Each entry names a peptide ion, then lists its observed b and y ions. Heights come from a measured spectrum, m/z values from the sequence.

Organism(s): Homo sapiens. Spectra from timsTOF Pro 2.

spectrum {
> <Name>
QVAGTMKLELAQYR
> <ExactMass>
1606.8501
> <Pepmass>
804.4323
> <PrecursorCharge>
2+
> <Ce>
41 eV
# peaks
	1433.746[242] (b13)
	1380.730[274] (y12)
	1309.693[116] (y11)
	1270.682[211] (b12)
	1151.624[642] (y9)
	1020.584[737] (y8)
	892.489[474] (y7)
	779.405[589] (y6)
	650.362[505] (y5)
	588.281[211] (b6)
	537.278[295] (y4)
	466.241[526] (y3)
	457.241[105] (b5)
	356.193[1000] (b4)
	338.182[316] (y2)
	299.171[695] (b3)
	228.134[663] (b2)
}

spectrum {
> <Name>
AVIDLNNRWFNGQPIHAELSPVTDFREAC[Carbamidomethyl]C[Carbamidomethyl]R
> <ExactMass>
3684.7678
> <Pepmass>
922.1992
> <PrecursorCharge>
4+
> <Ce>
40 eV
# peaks
	1528.766[314] (b13)
	1344.680[128] (b24^2)
	1343.686[372] (b11)
	1229.643[326] (b10)
	1095.066[546] (b19^2)
	1082.574[116] (b9)
	1079.512[140] (y18^2)
	1030.986[442] (y17^2)
	998.430[116] (y7)
	974.444[116] (y16^2)
	938.484[279] (b16^2)
	905.914[384] (y15^2)
	870.396[128] (y14^2)
	740.394[244] (b7)
	695.260[116] (y5)
	626.351[116] (b6)
	512.308[442] (b5)
	499.718[1000] (y7^2)
	399.224[535] (b4)
}

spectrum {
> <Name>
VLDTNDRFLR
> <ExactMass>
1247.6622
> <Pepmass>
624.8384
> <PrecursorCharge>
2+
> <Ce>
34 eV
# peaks
	1074.558[284] (b9)
	961.474[608] (b8)
	921.490[338] (y7)
	814.405[297] (b7)
	658.304[432] (b6)
	591.373[1000] (y4)
	543.277[135] (b5)
	435.271[284] (y3)
}

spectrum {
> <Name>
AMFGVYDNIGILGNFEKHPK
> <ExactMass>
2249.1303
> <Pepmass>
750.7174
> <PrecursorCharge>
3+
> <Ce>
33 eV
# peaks
	1239.684[611] (y11)
	1182.663[139] (y10)
	1069.579[361] (y9)
	1068.482[569] (b10)
	1024.534[722] (y18^2)
	1003.993[667] (b18^2)
	956.495[486] (y8)
	950.999[403] (y17^2)
	922.489[375] (y16^2)
	899.473[542] (y7)
	872.954[153] (y15^2)
	791.423[500] (y14^2)
	784.333[306] (b7)
	620.346[361] (y11^2)
	591.835[333] (y10^2)
	506.243[167] (b5)
	407.175[764] (b4)
	381.224[569] (y3)
	350.153[1000] (b3)
}

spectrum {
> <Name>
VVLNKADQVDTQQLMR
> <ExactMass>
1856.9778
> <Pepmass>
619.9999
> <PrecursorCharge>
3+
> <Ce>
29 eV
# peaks
	990.504[197] (y8)
	891.435[197] (y7)
	868.489[333] (b8)
	830.428[667] (y14^2)
	776.408[151] (y6)
	675.361[970] (y5)
	547.302[197] (y4)
	434.748[1000] (b8^2)
	419.243[455] (y3)
	306.159[424] (y2)
}

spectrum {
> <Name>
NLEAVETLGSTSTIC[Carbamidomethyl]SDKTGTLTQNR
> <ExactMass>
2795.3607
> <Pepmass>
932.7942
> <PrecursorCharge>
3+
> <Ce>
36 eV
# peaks
	1380.654[293] (y12)
	1285.124[586] (y24^2)
	1220.623[384] (y11)
	1220.603[121] (y23^2)
	1190.581[222] (b23^2)
	1185.084[374] (y22^2)
	1140.057[212] (b22^2)
	1135.550[1000] (y21^2)
	1071.029[970] (y20^2)
	1020.505[444] (y19^2)
	1018.564[242] (y9)
	1014.510[212] (b10)
	963.963[748] (y18^2)
	935.452[252] (y17^2)
	927.478[374] (b9)
	891.936[364] (y16^2)
	870.457[404] (b8)
	841.412[111] (y15^2)
	797.896[202] (y14^2)
	757.373[273] (b7)
	690.830[404] (y12^2)
	656.325[586] (b6)
	610.815[283] (y11^2)
	527.282[455] (b5)
	509.786[909] (y9^2)
	428.214[879] (b4)
	357.177[646] (b3)
}